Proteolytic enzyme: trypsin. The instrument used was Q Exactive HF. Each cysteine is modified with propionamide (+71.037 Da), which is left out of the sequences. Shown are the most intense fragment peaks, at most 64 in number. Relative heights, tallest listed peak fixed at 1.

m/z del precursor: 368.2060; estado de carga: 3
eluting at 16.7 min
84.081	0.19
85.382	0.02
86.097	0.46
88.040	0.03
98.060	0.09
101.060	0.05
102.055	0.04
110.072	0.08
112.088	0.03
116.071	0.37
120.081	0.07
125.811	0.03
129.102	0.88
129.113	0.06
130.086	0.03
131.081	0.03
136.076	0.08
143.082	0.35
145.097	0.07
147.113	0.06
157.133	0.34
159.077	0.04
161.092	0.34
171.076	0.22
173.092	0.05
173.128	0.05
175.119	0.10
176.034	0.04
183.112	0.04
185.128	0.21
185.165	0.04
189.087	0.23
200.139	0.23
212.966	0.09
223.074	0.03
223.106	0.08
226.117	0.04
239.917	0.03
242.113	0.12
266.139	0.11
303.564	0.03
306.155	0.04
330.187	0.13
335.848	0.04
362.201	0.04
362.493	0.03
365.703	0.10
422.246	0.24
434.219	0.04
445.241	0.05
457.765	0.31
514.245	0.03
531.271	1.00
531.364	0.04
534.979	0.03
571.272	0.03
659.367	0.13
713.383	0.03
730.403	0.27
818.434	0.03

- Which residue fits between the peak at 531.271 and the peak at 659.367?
  The residue mass of lysine (K) is 128.095, which matches the gap of 128.096.

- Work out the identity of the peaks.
  531.271: y4 | 86.097: Imm-L/I | 161.092: a2 | 157.133: int AL-CO | 457.765: y8^2 | 730.403: y6 | 422.246: y7^2 | 200.139: int AK | 189.087: b2 | 171.076: b2-H2O | 185.128: int AL | 84.081: Imm-K-NH3 | 659.367: y5 | 330.187: y5^2 | 242.113: b3-H2O | 266.139: y4^2 | 365.703: y6^2 | 175.119: y1 | 145.097: int TA-CO | 129.113: Imm-R | 173.092: int TA | 226.117: int PQ | 434.219: y3 | 362.201: precursor-H2O^3 | 713.383: y6-NH3 | 514.245: y4-NH3 | 112.088: Imm-R-NH3

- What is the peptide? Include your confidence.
  STALAKPQMR (very high)

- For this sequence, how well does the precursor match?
  A theoretical m/z of 368.2061 puts the error at -0.3 ppm.

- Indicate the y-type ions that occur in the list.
  y1, y3, y4, y5, y6, y7 and y8.